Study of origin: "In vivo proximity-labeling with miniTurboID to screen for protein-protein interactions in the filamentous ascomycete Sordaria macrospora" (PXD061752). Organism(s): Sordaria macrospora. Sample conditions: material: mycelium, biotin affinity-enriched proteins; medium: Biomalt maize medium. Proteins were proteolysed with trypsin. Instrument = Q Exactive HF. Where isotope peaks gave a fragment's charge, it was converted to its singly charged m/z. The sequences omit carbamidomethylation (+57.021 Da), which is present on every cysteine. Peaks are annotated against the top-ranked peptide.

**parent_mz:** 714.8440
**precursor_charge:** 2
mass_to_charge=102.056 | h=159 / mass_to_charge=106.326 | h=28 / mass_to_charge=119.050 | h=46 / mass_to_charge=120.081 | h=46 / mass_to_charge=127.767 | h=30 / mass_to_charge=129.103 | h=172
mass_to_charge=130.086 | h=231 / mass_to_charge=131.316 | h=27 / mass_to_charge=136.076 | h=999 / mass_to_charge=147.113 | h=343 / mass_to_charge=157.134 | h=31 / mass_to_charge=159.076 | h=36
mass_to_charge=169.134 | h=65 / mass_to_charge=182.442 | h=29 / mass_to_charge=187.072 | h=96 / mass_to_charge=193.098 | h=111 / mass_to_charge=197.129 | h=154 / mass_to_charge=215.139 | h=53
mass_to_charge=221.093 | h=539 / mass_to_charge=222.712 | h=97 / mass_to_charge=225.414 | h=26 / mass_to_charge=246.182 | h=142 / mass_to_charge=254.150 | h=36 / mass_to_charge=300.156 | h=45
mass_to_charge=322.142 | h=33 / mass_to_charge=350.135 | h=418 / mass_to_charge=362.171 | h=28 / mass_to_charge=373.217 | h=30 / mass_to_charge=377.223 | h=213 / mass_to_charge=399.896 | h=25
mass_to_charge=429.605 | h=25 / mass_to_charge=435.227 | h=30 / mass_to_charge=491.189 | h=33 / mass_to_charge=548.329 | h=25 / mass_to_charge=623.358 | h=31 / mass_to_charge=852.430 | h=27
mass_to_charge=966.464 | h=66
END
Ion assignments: y(1) +K at 147.113, y(2) +V at 246.182, y(3) +M at 377.223, y(5) +FV at 623.358, y(7) +ND at 852.430, y(8) +N at 966.464, b(2) +YG at 221.093, b(3) +E at 350.135, y(1)-H2O at 129.103, y(1)-NH3 at 130.086, a(2) at 193.098, a(3) at 322.142, int(GE-CO) at 159.076, int(GE) at 187.072, int(GEI) at 300.156, int(DFV) at 362.171, int(NNDF) at 491.189, imm(E) at 102.056, imm(F) at 120.081, imm(Y) at 136.076
Top candidate: YGEINNDFVMVK
Probability correct: 99%
Elemental formula: C64H97N15O20S | Explained intensity: 83% | Cleavages seen: 8 of 11 | Source protein: Large ribosomal subunit protein uL3 (SMACR_04198, A0A8S8ZHN6) | Observed mass: 1427.673 Da